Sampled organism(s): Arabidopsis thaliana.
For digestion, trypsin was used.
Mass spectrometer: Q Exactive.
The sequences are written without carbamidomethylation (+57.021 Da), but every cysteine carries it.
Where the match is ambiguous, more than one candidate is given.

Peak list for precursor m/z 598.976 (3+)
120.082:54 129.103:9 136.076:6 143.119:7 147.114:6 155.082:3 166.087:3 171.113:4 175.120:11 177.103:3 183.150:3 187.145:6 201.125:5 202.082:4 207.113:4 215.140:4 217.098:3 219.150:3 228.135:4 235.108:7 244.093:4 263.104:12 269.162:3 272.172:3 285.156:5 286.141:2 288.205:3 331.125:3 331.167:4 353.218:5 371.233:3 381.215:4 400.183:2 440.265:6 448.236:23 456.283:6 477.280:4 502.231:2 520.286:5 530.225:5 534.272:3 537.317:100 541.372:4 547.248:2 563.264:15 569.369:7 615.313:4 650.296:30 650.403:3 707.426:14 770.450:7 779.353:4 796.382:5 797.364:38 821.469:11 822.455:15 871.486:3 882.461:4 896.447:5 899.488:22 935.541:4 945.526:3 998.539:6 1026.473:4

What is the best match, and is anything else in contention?
KLDVISNEVFSN(deam)CLR
Conf.: 0.99

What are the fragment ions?
120.08 immonium F; 175.12 y1; 201.13 int(IS); 202.08 int(SN); 207.11 int(FS-CO); 217.10 int(FS-H2O); 235.11 int(FS); 244.09 int(NE); 288.21 y2; 331.13 int(SNE); 448.24 y3; 456.28 b4; 541.37 a5; 563.26 y4; 569.37 b5; 650.30 y5; 770.45 b7; 779.35 y6-H2O; 797.36 y6; 882.46 b8-NH3; 899.49 b8

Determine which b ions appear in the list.
b4, b5, b7 and b8.

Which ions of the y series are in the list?
y1, y2, y3, y4, y5 and y6.